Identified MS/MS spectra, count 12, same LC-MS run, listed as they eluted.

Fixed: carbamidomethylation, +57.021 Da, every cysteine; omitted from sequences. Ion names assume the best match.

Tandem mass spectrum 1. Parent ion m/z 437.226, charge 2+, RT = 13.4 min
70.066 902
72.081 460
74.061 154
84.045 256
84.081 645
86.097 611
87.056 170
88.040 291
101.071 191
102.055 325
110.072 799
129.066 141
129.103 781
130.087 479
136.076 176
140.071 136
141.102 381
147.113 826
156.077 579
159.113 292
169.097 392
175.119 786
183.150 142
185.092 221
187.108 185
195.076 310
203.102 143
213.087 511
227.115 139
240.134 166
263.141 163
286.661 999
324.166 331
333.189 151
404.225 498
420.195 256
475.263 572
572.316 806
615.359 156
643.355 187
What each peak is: 286.661 (y6(2+)); 70.066 (immonium P); 572.316 (y6); 175.119 (y1); 475.263 (y5); 213.087 (b2-18); 404.225 (y4); 102.055 (a1); 84.045 (immonium E-18); 643.355 (y7); 240.134 (internal-APA); 74.061 (immonium T); 333.189 (y3); 203.102 (a2)
Candidate sequences:
1) ETAPAAASR	0.99

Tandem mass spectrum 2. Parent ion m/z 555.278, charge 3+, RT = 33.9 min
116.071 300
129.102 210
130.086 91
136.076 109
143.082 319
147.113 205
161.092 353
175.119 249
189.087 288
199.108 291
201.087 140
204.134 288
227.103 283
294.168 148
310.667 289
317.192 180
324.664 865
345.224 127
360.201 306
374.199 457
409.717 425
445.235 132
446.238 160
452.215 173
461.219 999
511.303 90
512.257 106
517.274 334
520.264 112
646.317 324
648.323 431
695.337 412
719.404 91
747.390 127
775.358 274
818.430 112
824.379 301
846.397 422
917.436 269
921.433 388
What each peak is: 324.664 (b5(2+)); 374.199 (b6(2+)); 648.323 (b5); 409.717 (b7(2+)); 846.397 (y8); 517.274 (y5); 646.317 (y6); 143.082 (internal-AA); 199.108 (internal-PE-28); 227.103 (internal-PE); 775.358 (y7); 917.436 (y9); 175.119 (y1); 317.192 (y3); 446.238 (y4); 294.168 (b2); 201.087 (internal-AE); 445.235 (b8(2+)); 747.390 (b6); 520.264 (b4); 818.430 (b7)
Candidate sequences:
1) HRPEQVAAEEAEAAR	0.99

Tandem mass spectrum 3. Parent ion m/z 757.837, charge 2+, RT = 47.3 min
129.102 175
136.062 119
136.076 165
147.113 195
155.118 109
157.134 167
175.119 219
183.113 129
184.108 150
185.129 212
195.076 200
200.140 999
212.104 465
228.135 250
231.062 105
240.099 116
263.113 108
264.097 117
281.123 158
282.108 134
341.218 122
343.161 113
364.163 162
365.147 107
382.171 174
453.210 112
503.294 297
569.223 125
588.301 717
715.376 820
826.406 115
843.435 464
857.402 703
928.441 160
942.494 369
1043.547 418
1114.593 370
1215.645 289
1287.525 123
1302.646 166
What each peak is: 200.140 (a2); 588.301 (y6); 857.402 (y9); 228.135 (b2); 147.113 (y1); 129.102 (y1-18); 928.441 (y10); 569.223 (b5-18); 1287.525 (y13); 343.161 (b3)
Candidate sequences:
1) NIDDEAPGDPSDAAK	0.90

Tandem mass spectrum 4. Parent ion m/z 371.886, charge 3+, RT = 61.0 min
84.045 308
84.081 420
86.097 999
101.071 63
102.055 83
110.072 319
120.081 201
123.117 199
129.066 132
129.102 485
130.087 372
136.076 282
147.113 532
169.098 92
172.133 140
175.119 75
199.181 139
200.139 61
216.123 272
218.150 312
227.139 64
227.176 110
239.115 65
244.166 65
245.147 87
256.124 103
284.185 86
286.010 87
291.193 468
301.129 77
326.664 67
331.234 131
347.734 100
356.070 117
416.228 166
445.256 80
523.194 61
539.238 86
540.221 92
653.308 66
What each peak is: 86.097 (immonium L/I); 147.113 (y1); 129.102 (y1-18); 84.081 (immonium K-17); 130.087 (y1-17); 110.072 (immonium H); 218.150 (y2); 84.045 (immonium Q-17); 136.076 (immonium Y); 199.181 (internal-LI-28); 331.234 (y3); 227.176 (internal-LI); 347.734 (y6(2+)); 540.221 (b4-17); 539.238 (b4-18); 301.129 (internal-YH); 326.664 (b5-18(2+)); 653.308 (b5-17); 239.115 (b2-18); 101.071 (a1); 200.139 (y2-18)
Candidate sequences:
1) QQYHLIIAK	0.99

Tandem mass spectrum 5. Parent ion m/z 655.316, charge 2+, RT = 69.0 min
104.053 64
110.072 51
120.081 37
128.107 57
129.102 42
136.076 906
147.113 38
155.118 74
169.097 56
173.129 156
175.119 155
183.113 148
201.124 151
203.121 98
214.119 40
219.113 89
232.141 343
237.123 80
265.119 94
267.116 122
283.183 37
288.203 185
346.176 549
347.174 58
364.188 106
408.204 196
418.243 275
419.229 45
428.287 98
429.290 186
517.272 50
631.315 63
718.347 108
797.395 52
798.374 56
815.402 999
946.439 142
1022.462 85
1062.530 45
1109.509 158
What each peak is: 815.402 (y8); 136.076 (immonium Y); 346.176 (b3-18); 232.141 (y2); 408.204 (y8(2+)); 1109.509 (y10); 173.129 (a2); 175.119 (y1); 201.124 (b2); 183.113 (b2-18); 946.439 (y9); 718.347 (y7); 364.188 (b3); 265.119 (internal-TY); 237.123 (internal-TY-28); 104.053 (immonium M); 631.315 (y6); 798.374 (y8-17); 797.395 (y8-18); 517.272 (y5)
Candidate sequences:
1) VTYMPSNGIDGR	0.99

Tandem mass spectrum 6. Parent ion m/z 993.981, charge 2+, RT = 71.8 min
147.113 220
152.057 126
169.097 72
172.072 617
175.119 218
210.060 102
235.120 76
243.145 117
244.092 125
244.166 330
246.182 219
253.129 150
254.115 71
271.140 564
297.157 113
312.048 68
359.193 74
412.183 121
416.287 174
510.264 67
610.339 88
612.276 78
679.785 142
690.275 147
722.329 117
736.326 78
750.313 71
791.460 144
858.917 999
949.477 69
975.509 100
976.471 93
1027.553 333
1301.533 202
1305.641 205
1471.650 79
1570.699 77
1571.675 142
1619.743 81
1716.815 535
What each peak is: 858.917 (y16(2+)); 172.072 (b2); 271.140 (b3); 1716.815 (y16); 1027.553 (y10); 147.113 (y1); 246.182 (y2); 1305.641 (y12); 416.287 (y4); 253.129 (b3-18); 690.275 (internal-PAQDYD); 1571.675 (b15); 244.092 (internal-QD); 412.183 (internal-PAQD); 243.145 (a3); 297.157 (internal-PAQ); 612.276 (internal-PRDADG); 169.097 (internal-PA); 254.115 (b3-17)
Candidate sequences:
1) NGVPAQDYDGPRDADGIVK	0.90

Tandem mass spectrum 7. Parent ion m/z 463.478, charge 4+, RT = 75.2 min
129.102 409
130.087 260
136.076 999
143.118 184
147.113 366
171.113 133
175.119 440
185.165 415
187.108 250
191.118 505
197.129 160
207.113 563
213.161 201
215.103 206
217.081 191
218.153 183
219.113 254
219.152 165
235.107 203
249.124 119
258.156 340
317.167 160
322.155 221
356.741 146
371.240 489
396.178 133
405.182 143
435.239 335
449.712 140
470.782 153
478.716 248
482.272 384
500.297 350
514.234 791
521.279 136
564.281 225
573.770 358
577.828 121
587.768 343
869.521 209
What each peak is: 514.234 (b8(2+)); 191.118 (a2); 371.240 (y3-64); 175.119 (y1); 587.768 (b9(2+)); 258.156 (y2-64); 435.239 (y3); 219.113 (b2); 564.281 (y4); 322.155 (y2); 449.712 (b7(2+))
Candidate sequences:
1) AFEEHRQEFIELM[Oxidation]R	0.99

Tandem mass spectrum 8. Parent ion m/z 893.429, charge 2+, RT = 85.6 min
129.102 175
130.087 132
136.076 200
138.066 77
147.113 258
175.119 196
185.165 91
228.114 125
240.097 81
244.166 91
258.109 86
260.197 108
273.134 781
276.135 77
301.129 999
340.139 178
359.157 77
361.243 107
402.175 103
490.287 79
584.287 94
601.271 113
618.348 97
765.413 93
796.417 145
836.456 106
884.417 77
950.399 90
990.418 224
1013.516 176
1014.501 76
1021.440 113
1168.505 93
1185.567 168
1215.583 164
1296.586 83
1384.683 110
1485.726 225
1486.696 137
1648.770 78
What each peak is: 301.129 (b2); 273.134 (a2); 147.113 (y1); 1485.726 (y13); 136.076 (immonium Y); 129.102 (y1-18); 1185.567 (y10); 130.087 (y1-17); 1021.440 (b9); 601.271 (b5); 1384.683 (y12); 260.197 (y2); 361.243 (y3); 836.456 (y7); 402.175 (b3); 618.348 (y5); 584.287 (y10-18(2+)); 765.413 (y6); 1168.505 (b10); 950.399 (b8); 258.109 (internal-QE); 1296.586 (b11); 240.097 (internal-QE-18); 490.287 (y4); 1648.770 (y14); 276.135 (internal-FQ); 884.417 (prec-18(2+)); 359.157 (internal-QET)
Candidate sequences:
1) HYTAQGYEAFQETLK	0.99

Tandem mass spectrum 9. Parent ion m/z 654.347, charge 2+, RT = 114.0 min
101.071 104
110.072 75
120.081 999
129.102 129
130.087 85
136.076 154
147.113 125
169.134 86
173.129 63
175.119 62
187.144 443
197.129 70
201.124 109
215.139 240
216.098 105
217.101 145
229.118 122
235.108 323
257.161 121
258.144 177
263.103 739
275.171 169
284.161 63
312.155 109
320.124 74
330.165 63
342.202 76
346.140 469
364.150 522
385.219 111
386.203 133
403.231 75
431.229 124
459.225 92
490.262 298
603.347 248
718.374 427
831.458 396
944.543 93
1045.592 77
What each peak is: 120.081 (immonium F); 263.103 (b2); 364.150 (b3); 346.140 (b3-18); 187.144 (internal-TL-28); 718.374 (y6); 831.458 (y7); 235.108 (a2); 490.262 (y4); 603.347 (y5); 215.139 (internal-TL); 258.144 (y2-17); 275.171 (y2); 386.203 (y3-17); 129.102 (y1-18); 147.113 (y1); 229.118 (internal-ID); 257.161 (y2-18); 385.219 (y3-18); 201.124 (internal-LS); 312.155 (internal-DTL-18); 216.098 (internal-SQ); 101.071 (immonium Q); 944.543 (y8); 459.225 (b4-18); 130.087 (y1-17); 1045.592 (y9); 342.202 (internal-LID); 403.231 (y3); 197.129 (internal-TL-18); 330.165 (internal-DTL); 173.129 (internal-LS-28)
Candidate sequences:
1) FDTLIDLSQQK	0.99

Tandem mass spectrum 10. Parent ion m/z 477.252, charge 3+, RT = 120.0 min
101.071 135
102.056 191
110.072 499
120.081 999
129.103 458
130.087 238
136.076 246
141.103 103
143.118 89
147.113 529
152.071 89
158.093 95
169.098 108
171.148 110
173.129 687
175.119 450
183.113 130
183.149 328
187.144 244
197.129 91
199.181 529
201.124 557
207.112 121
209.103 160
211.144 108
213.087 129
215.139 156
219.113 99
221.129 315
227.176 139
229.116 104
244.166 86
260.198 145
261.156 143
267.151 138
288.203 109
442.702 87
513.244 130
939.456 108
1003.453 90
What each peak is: 199.181 (a2); 147.113 (y1); 110.072 (immonium H); 129.103 (y1-18); 130.087 (y1-17); 102.056 (immonium E); 261.156 (y2); 227.176 (b2); 513.244 (y4); 939.456 (y8-64); 1003.453 (y8); 442.702 (y7-18(2+))
Candidate sequences:
1) LLSITEM[Oxidation]LHDNK	0.90

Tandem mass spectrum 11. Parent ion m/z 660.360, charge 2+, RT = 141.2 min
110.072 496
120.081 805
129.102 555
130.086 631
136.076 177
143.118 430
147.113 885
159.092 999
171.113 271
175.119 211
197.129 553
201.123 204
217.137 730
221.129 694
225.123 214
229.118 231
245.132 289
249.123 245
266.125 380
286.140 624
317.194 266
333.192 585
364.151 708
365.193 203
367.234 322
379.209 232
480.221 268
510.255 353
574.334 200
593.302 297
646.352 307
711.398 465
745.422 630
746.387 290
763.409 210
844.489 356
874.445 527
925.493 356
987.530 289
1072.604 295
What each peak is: 159.092 (immonium W); 147.113 (y1); 130.086 (y1-17); 286.140 (internal-GLD); 333.192 (y2); 129.102 (y1-18); 197.129 (a2); 874.445 (b8); 110.072 (immonium H); 711.398 (y5); 143.118 (internal-IG-28); 266.125 (internal-HQ); 925.493 (y7); 510.255 (b5); 746.387 (b7); 987.530 (b9); 171.113 (internal-IG); 480.221 (internal-DVHQ); 379.209 (internal-HQL); 229.118 (internal-LD); 225.123 (b2); 201.123 (internal-LD-28); 365.193 (internal-VHQ); 574.334 (y4)
Candidate sequences:
1) [Gln->pyro-Glu]-QIGLDVHQLWK	0.99

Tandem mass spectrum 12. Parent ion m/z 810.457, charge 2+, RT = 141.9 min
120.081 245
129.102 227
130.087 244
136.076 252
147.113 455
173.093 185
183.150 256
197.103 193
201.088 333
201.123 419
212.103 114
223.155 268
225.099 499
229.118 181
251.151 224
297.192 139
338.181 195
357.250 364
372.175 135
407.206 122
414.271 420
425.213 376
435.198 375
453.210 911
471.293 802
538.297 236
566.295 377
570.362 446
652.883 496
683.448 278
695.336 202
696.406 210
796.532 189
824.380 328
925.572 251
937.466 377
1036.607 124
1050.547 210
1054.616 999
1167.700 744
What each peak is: 1054.616 (y10); 453.210 (b4); 471.293 (y5); 1167.700 (y11); 225.099 (internal-SH); 652.883 (y12(2+)); 147.113 (y1); 570.362 (y6); 414.271 (y4); 201.123 (a2); 937.466 (b8); 566.295 (b5); 425.213 (a4); 435.198 (b4-18); 357.250 (y3); 824.380 (b7); 683.448 (y7); 223.155 (internal-HI-28); 925.572 (y9); 130.087 (y1-17); 538.297 (a5); 129.102 (y1-18); 251.151 (internal-HI); 696.406 (y13(2+)); 1050.547 (b9); 695.336 (b6); 338.181 (internal-LSH); 197.103 (internal-SH-28); 796.532 (y8); 229.118 (b2); 372.175 (internal-IEE); 1036.607 (y10-18); 212.103 (internal-GGP)
Candidate sequences:
1) DLSHIEEIIVGGPIK	0.99

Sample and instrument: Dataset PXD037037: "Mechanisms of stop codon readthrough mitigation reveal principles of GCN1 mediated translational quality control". The study covers Caenorhabditis elegans and Homo sapiens. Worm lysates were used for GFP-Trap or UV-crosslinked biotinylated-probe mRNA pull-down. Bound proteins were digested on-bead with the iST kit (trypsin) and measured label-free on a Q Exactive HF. The digestion used trypsin. Setup: Q Exactive HF, HCD.